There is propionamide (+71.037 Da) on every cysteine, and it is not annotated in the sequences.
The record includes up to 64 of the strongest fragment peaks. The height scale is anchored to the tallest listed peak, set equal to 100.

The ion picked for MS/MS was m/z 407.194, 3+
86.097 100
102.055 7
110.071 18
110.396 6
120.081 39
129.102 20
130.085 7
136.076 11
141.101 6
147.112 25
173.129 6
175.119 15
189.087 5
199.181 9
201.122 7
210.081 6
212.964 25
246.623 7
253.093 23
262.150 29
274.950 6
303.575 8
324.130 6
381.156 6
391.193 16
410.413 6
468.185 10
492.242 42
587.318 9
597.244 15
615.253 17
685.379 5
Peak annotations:
* 86.10 = L/I immonium
* 102.06 = E immonium
* 110.07 = H immonium
* 120.08 = F immonium
* 175.12 = y1
* 246.62 = y4^2+
* 253.09 = b2
* 262.15 = y2
* 324.13 = b3
* 381.16 = b4
* 391.19 = y3
* 468.19 = b5
* 492.24 = y4
* 587.32 = y5-H2O
* 597.24 = b6-H2O
* 615.25 = b6
Match: DHAGSFLTESR - 99%
Matched intensity: 69%
Bond coverage: 9 of 10
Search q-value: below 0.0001
Source protein: Mitochondrial potassium channel ATP-binding subunit (ABCB8, G3MYQ9)
Position in protein: 239-249

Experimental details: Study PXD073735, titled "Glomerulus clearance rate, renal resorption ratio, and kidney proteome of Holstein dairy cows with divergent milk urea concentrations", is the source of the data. The sample was prepared from Bos taurus. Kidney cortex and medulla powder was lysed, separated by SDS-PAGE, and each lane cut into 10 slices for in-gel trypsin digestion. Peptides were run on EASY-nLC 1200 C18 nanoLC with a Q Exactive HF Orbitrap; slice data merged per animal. Experimental condition: strain: German Holstein; material: kidney cortex and medulla; medium: total mixed ration, 15% crude protein. Digestion was done with trypsin. Acquisition was done on Q Exactive HF.